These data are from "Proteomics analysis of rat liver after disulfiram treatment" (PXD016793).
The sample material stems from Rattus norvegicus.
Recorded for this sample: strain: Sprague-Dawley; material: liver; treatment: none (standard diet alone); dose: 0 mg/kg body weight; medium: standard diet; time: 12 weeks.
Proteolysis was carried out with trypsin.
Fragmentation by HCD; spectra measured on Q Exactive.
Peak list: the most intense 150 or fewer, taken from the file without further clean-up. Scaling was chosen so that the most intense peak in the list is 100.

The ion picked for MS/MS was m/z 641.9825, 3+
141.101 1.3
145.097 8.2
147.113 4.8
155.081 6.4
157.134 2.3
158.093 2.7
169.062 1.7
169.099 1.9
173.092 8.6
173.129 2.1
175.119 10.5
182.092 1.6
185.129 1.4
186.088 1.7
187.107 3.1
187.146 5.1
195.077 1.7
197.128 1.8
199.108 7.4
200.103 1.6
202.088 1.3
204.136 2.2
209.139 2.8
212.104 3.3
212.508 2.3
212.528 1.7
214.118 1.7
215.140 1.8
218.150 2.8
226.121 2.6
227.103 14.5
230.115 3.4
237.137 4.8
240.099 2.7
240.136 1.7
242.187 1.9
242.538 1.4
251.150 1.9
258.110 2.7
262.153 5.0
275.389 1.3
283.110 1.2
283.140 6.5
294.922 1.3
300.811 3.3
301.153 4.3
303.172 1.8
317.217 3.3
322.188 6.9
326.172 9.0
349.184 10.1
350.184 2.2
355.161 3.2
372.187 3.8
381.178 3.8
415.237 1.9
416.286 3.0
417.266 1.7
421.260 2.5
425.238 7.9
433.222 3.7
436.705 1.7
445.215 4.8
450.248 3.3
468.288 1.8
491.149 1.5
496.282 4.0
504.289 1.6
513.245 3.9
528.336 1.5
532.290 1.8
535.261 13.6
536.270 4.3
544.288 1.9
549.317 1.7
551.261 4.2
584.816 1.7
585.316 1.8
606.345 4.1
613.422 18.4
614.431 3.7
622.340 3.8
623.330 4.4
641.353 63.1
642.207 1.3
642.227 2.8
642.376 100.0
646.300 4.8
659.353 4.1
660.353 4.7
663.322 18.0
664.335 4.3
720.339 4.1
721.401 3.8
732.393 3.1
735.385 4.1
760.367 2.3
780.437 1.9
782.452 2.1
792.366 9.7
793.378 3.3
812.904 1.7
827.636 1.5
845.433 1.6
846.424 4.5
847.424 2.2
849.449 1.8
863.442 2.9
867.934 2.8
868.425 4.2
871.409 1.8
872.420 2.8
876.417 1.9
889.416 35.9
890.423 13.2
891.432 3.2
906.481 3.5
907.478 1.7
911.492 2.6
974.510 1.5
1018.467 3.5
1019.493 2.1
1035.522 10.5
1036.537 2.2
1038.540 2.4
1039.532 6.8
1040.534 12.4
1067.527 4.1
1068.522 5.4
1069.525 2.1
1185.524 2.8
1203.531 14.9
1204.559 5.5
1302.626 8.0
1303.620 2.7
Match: ATQAIHVGQEPEQWSSR
Certainty: 0.99
Other possibilities: none
Modifications: none; Precursor error: +1.1 ppm; Intensity explained: 42%; Cleavages seen: 14 of 16; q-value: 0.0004; Taxon: Rattus norvegicus
Identified fragments: 145.097 [a2] | 155.081 [b2-H2O] | 157.134 [internal AI-CO] | 158.093 [y1-NH3] | 173.092 [b2] | 175.119 [y1] | 185.129 [internal AI] | 186.088 [internal GQ] | 199.108 [internal EP-CO] | 200.103 [internal QA] | 209.139 [internal HV-CO] | 212.104 [internal TQ-H2O] | 227.103 [internal EP] | 230.115 [internal TQ] | 237.137 [internal HV] | 240.099 [internal QE-H2O] | 251.150 [internal IH] | 258.110 [internal QE] | 262.153 [y2] | 283.140 [b3-H2O] | 301.153 [b3] | 322.188 [internal AIH] | 349.184 [y3] | 350.184 [y3 13C] | 355.161 [b4-NH3] | 372.187 [b4] | 421.260 [internal AIHV] | 436.705 [y7-NH3++] | 445.215 [y7++] | 450.248 [internal QAIH] | 535.261 [y4] | 622.340 [b6] | 646.300 [y5-NH3] | 663.322 [y5] | 720.339 [y12++] | 721.401 [b7] | 792.366 [y6] | 871.409 [y7-H2O] | 876.417 [y15++] | 889.416 [y7] | 890.423 [y7 13C] | 891.432 [y7 13C2] | 906.481 [b9] | 907.478 [b9 13C] | 1018.467 [y8] | 1035.522 [b10] | 1185.524 [y10-H2O] | 1203.531 [y10] | 1302.626 [y11] | 1303.620 [y11 13C]